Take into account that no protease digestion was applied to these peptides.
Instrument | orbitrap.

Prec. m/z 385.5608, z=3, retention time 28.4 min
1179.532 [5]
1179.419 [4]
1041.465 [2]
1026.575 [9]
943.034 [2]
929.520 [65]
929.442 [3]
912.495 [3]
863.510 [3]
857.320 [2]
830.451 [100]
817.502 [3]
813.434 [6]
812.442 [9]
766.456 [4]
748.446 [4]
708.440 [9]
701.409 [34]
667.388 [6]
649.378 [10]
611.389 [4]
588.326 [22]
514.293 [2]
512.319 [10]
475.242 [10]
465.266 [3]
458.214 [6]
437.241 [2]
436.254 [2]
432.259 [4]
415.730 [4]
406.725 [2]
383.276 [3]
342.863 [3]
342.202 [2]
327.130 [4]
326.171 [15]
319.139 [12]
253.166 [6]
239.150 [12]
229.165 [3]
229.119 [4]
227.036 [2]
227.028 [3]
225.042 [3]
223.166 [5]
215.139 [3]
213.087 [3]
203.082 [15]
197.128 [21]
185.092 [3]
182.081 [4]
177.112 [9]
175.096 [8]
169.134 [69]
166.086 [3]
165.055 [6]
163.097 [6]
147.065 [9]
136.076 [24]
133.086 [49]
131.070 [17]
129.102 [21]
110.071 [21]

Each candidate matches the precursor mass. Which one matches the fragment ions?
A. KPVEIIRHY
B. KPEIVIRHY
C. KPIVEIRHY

KPVEIIRHY, listed as A.

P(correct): 99%
Peak annotations: 182.081 = y1 +Y; 319.139 = y2 +H; 475.242 = y3 +R; 588.326 = y4 +I; 701.409 = y5 +I; 830.451 = y6 +E; 415.730 = y6++; 929.520 = y7 +V; 465.266 = y7++; 1026.575 = y8 +P; 342.863 = y8+++; 458.214 = y3-NH3; 812.442 = y6-H2O; 406.725 = y6-H2O++; 912.495 = y7-NH3; 436.254 = b4-H2O; 437.241 = b4-NH3; 169.134 = int PV-CO; 197.128 = int PV; 229.119 = int VE; 326.171 = int PVE; 342.202 = int VEI; 383.276 = int IIR; 512.319 = int EIIR; 708.440 = int PVEIIR; 110.071 = imm H; 136.076 = imm Y